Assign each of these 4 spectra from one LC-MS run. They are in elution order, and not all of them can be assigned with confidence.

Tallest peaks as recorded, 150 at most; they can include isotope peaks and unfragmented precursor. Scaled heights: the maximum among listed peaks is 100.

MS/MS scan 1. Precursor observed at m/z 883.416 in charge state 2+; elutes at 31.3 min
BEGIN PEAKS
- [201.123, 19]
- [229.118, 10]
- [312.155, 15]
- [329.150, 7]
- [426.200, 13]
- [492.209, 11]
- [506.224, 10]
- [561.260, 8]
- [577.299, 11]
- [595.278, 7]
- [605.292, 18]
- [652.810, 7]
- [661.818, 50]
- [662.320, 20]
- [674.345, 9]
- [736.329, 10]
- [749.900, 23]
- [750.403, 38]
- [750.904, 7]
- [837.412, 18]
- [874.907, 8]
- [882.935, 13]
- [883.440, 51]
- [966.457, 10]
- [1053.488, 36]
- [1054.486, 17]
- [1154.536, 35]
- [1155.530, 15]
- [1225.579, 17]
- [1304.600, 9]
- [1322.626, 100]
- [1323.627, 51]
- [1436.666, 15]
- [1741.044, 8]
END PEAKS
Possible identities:
- DLTNPATSEYLQQ(+0.98)ER (0.50)
- DLTNPATSEYLQ(+0.98)QER (0.45)
Taxon: Ferrimicrobium acidiphilum
Neutral mass: 1764.817 Da
Interpreted peaks, assuming the first:
m/z 201.123: a_2
m/z 229.118: b_2
m/z 312.155: b_3-H2O
m/z 426.200: b_4-H2O
m/z 561.260: y_4
m/z 595.278: b_6-NH3
m/z 652.810: y_11-H2O^2
m/z 661.818: y_11^2
m/z 662.320: y_11^2 M+1
m/z 674.345: y_5
m/z 837.412: y_6
m/z 874.907: parent-NH3^2
m/z 966.457: y_7
m/z 1053.488: y_8
m/z 1054.486: y_8 M+1
m/z 1154.536: y_9
m/z 1155.530: y_9 M+1
m/z 1225.579: y_10
m/z 1304.600: y_11-H2O
m/z 1322.626: y_11
m/z 1323.627: y_11 M+1
m/z 1436.666: y_12

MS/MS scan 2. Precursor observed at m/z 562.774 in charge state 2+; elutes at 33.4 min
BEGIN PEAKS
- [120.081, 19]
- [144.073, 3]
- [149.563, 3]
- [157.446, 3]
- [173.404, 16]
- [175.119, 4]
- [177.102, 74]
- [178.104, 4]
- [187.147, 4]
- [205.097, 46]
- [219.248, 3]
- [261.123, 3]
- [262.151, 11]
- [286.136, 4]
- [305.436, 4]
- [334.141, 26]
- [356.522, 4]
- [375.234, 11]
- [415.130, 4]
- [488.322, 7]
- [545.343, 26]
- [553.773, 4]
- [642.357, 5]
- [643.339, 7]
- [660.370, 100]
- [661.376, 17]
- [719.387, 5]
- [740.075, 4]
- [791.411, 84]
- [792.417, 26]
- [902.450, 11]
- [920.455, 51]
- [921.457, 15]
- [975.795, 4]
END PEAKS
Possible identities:
- GFEMN(+0.98)GLLSR (0.99)
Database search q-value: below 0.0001
Taxon: Ferrimicrobium acidiphilum
Neutral mass: 1123.533 Da
Order taken from the database: G1-F2
Interpreted peaks:
m/z 120.081: F immonium
m/z 175.119: y_1
m/z 177.102: a_2
m/z 178.104: a_2 M+1
m/z 205.097: b_2
m/z 262.151: y_2
m/z 334.141: b_3
m/z 375.234: y_3
m/z 488.322: y_4
m/z 545.343: y_5
m/z 553.773: parent-H2O^2
m/z 642.357: y_6-H2O
m/z 643.339: y_6-NH3
m/z 660.370: y_6
m/z 661.376: y_6 M+1
m/z 791.411: y_7
m/z 792.417: y_7 M+1
m/z 902.450: y_8-H2O
m/z 920.455: y_8
m/z 921.457: y_8 M+1

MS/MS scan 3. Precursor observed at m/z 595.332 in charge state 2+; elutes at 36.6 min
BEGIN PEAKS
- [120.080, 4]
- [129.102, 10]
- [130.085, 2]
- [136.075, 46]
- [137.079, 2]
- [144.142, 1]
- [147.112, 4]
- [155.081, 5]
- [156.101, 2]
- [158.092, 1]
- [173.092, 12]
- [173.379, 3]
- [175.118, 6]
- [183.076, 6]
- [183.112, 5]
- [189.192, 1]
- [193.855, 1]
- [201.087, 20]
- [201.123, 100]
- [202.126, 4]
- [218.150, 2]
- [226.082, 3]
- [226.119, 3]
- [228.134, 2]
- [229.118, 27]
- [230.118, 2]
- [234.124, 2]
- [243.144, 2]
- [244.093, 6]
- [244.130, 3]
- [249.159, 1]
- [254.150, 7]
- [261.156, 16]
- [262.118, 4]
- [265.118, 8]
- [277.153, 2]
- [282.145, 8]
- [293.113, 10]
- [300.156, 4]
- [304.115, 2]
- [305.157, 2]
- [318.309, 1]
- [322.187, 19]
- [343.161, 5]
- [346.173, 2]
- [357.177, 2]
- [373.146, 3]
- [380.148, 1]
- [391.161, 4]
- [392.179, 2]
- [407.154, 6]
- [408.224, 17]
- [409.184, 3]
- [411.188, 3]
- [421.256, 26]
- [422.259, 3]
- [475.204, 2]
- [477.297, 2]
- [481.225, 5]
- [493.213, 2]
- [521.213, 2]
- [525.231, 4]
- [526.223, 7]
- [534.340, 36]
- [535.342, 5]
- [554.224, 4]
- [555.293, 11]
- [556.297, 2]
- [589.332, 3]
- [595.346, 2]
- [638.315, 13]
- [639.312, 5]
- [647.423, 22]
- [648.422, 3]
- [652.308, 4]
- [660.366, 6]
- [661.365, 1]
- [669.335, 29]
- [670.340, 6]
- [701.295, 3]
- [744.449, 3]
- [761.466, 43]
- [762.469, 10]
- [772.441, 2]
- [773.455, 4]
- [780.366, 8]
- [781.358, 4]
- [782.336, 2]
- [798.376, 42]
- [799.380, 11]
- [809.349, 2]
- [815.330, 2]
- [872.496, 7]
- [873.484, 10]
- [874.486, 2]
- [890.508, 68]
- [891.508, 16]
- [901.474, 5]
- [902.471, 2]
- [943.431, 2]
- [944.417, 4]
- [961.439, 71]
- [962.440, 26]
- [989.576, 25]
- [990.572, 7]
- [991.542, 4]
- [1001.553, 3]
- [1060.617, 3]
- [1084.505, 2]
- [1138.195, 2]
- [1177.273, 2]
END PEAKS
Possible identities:
- EAVQ(+0.98)NLLVFR (0.99)
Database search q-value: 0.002
Taxon: Ferrimicrobium acidiphilum
Neutral mass: 1188.649 Da
Order taken from the database: none
Interpreted peaks:
m/z 120.080: F immonium
m/z 158.092: y_1-NH3
m/z 173.092: a_2
m/z 175.118: y_1
m/z 183.076: b_2-H2O
m/z 201.087: b_2
m/z 282.145: b_3-H2O
m/z 300.156: b_3
m/z 305.157: y_2-NH3
m/z 322.187: y_2
m/z 343.161: internal VQ(+0.98)N
m/z 357.177: internal Q(+0.98)NL
m/z 411.188: b_4-H2O
m/z 421.256: y_3
m/z 422.259: y_3 M+1
m/z 525.231: b_5-H2O
m/z 534.340: y_4
m/z 535.342: y_4 M+1
m/z 638.315: b_6-H2O
m/z 647.423: y_5
m/z 648.422: y_5 M+1
m/z 761.466: y_6
m/z 762.469: y_6 M+1
m/z 873.484: y_7-NH3
m/z 874.486: y_7-NH3 M+1
m/z 890.508: y_7
m/z 891.508: y_7 M+1
m/z 989.576: y_8
m/z 990.572: y_8 M+1
m/z 1060.617: y_9

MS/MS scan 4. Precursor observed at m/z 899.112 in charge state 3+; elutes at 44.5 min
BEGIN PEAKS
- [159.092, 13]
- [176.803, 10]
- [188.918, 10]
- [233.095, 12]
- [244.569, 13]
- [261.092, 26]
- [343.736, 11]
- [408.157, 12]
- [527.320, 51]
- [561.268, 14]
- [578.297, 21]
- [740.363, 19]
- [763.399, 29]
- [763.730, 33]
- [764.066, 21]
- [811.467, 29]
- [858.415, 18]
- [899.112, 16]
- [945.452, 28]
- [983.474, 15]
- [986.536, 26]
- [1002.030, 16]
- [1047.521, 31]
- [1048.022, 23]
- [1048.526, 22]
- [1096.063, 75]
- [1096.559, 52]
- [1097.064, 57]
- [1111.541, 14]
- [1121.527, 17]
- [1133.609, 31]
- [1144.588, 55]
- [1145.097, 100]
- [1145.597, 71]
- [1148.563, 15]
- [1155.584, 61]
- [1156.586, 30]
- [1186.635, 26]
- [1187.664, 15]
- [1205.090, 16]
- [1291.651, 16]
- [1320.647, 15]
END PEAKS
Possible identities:
- MEFPPPIEQPNIFPLSWESHTAK (0.90)
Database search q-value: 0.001
Taxon: Ferrimicrobium acidiphilum
Neutral mass: 2694.314 Da
Order taken from the database: M1-E2, P6-F13, P14-L15, W17-K23
Interpreted peaks:
m/z 159.092: W immonium
m/z 233.095: a_2
m/z 261.092: b_2
m/z 408.157: b_3
m/z 578.297: y_10^2
m/z 763.399: y_20^3
m/z 763.730: y_20^3 M+1
m/z 764.066: y_20^3 M+2
m/z 858.415: y_7
m/z 899.112: parent^3
m/z 945.452: y_8
m/z 1047.521: y_18^2
m/z 1048.022: y_18^2 M+1
m/z 1048.526: y_18^2 M+2
m/z 1096.063: y_19^2
m/z 1096.559: y_19^2 M+1
m/z 1097.064: y_19^2 M+2
m/z 1144.588: y_20^2
m/z 1145.097: y_20^2 M+1
m/z 1145.597: y_20^2 M+2
m/z 1148.563: b_10-H2O
m/z 1155.584: y_10
m/z 1156.586: y_10 M+1

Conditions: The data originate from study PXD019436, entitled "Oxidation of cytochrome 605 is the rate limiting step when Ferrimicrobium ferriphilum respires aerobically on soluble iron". Species of origin: Ferrimicrobium acidiphilum DSM 19497. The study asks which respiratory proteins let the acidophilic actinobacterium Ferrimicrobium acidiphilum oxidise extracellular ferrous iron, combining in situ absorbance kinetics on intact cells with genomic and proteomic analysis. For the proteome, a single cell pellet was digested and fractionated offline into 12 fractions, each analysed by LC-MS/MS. The digesting enzyme was trypsin. The spectra come from Orbitrap Fusion, and fragmentation was by HCD.